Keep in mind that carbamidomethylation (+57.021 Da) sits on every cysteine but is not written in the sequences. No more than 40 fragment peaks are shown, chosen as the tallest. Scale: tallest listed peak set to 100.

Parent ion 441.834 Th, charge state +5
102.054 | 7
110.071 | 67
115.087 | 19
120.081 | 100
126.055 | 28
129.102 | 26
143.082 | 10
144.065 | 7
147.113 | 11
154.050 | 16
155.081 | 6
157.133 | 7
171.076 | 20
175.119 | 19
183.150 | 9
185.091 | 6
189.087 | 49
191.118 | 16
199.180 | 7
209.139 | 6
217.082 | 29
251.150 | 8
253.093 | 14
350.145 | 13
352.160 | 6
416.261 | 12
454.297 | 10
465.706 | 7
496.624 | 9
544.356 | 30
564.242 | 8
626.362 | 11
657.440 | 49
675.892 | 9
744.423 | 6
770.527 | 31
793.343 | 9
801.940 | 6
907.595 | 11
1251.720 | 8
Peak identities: Imm-F (120.081), Imm-H (110.071), y5 (657.440), a2 (189.087), y6 (770.527), y4 (544.356), b2 (217.082), AA-CO internal (115.087), y1 (175.119), DH internal (253.093), PDH internal (350.145), y3 (416.261), y10 2+ (626.362), y7 2+ (454.297), AA internal (143.082), y12 3+ (496.624), y11 2+ (675.892), HL internal (251.150), y10 (1251.720), PDHVD internal (564.242), Imm-E (102.054), DHV internal (352.160), y13 2+ (801.940), y12 2+ (744.423)
Call: SEAAFPDHVDTQHLIKQLR (prob. 0.99)
Chemical formula: C97H153N29O30; Monoisotopic mass: 2204.1338 Da; Intensity explained: 73%; Cleavages seen: 11 of 18

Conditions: Sample conditions: run type: standard. Fragmentation was carried out by HCD. Sample: chemically synthesised peptides.